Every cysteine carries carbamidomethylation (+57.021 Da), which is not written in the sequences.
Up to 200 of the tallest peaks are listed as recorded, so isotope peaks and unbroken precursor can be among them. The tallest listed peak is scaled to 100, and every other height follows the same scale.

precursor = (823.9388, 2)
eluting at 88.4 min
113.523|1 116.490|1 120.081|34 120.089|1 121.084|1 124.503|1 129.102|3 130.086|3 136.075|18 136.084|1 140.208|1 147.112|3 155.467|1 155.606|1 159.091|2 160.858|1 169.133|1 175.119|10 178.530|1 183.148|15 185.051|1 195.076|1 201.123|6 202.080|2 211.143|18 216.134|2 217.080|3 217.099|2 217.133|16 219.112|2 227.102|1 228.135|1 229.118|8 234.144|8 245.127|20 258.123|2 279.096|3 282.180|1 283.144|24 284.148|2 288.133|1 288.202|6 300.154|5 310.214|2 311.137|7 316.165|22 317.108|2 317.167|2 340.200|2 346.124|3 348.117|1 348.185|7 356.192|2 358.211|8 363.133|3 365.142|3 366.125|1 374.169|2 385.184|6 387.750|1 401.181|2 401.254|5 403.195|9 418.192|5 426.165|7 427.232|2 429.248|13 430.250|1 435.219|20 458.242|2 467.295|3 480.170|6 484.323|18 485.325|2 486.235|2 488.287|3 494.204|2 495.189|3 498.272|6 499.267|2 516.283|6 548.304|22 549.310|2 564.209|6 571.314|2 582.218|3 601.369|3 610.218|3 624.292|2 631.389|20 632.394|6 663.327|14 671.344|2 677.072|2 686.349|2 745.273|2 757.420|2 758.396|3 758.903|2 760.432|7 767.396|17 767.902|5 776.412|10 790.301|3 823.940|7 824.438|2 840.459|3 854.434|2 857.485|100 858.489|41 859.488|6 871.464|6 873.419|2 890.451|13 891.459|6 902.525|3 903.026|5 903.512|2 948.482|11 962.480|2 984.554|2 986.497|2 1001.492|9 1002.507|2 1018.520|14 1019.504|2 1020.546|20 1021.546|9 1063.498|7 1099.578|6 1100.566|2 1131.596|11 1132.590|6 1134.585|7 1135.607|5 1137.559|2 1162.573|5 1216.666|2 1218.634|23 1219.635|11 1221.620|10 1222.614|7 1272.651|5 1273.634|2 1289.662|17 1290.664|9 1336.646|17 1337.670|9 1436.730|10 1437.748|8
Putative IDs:
1. LPFASLQNLDISNSK: confident
Calculated mass: 1645.8675 Da; From protein: Nucleoporin NUP159 (NUP159, P40477); Protein's organism: Saccharomyces cerevisiae
Peak annotations:
147.112 → y1 +K
234.144 → y2 +S
348.185 → y3 +N
435.219 → y4 +S
548.304 → y5 +I
663.327 → y6 +D
776.412 → y7 +L
890.451 → y8 +N
1018.520 → y9 +Q
1131.596 → y10 +L
1218.634 → y11 +S
1289.662 → y12 +A
1436.730 → y13 +F
767.396 → y14^2 +P
211.143 → b2 +LP
358.211 → b3 +F
429.248 → b4 +A
516.283 → b5 +S
757.420 → b7 +LQ
871.464 → b8 +N
984.554 → b9 +L
1099.578 → b10 +D
129.102 → y1-H2O
130.086 → y1-NH3
216.134 → y2-H2O
418.192 → y4-NH3
758.396 → y7-H2O
873.419 → y8-NH3
1001.492 → y9-NH3
1272.651 → y12-NH3
340.200 → b3-H2O
498.272 → b5-H2O
854.434 → b8-NH3
183.148 → a2
401.254 → a4
488.287 → a5
823.940 → p^2
201.123 → internal SL
202.080 → internal SN
217.133 → internal PF-CO
219.112 → internal FA
228.135 → internal NL
229.118 → internal LD
245.127 → internal PF
316.165 → internal PFA
356.192 → internal LQN
403.195 → internal PFAS
120.081 → imm. F
121.084 → imm. F 13C
317.167 → internal PFA 13C
430.250 → b4 13C
549.310 → y5 13C
767.902 → y14^2 13C
824.438 → p^2 13C
891.459 → y8 13C
1132.590 → y10 13C
1219.635 → y11 13C
1290.664 → y12 13C

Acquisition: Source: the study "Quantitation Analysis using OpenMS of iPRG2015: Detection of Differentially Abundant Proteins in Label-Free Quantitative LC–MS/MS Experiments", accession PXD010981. Source organism: Saccharomyces cerevisiae. Enzyme: trypsin. Instrument used: Q Exactive. Fragmentation used: HCD.